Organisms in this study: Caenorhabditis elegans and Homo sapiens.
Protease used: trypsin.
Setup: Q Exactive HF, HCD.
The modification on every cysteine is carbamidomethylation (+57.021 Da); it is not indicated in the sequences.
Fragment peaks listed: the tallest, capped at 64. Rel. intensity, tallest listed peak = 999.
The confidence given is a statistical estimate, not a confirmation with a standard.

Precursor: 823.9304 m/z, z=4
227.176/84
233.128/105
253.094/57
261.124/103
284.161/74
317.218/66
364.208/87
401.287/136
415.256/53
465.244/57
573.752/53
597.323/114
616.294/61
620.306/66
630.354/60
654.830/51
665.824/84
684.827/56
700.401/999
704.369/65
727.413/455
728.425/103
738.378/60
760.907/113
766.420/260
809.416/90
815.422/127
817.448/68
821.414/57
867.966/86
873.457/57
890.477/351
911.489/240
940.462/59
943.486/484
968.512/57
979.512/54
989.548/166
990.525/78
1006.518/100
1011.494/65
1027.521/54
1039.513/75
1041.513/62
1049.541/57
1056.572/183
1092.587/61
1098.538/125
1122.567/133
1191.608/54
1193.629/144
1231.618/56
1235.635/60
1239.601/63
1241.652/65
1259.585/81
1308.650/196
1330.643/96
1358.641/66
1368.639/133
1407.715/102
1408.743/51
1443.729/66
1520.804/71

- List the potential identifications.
  VLLDSM(+15.99)HGATGPYISTILVDHLGADPSDLLR
Conf.: near certain
Other possibilities: none close

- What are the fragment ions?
  227.176 -> int LL, 233.128 -> int PY-CO, 253.094 -> int DH, 261.124 -> int PY, 401.287 -> y3, 415.256 -> int ISTI, 465.244 -> int LVDH, 597.323 -> y11 2+, 654.830 -> y12 2+, 700.401 -> y6, 704.369 -> y13 2+, 760.907 -> y14 2+, 815.422 -> y7, 817.448 -> y15 2+, 821.414 -> b16-H2O 2+, 867.966 -> y16 2+, 873.457 -> y25 3+, 911.489 -> y17 2+, 940.462 -> b9, 943.486 -> y9, 1027.521 -> y29 3+, 1041.513 -> b10, 1056.572 -> y10, 1098.538 -> b11, 1193.629 -> y11, 1308.650 -> y12, 1330.643 -> a13, 1358.641 -> b13, 1407.715 -> y13, 1520.804 -> y14

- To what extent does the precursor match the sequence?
  The theoretical m/z is 823.9275, which gives an error of +3.5 ppm.

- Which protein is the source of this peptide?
  phosphoglucomutase (alpha-D-glucose-1,6-bisphosphate-dependent) (pgm-1, Q21742, Caenorhabditis elegans), residues 226 to 256.

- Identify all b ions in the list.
  b9, b10, b11 and b13.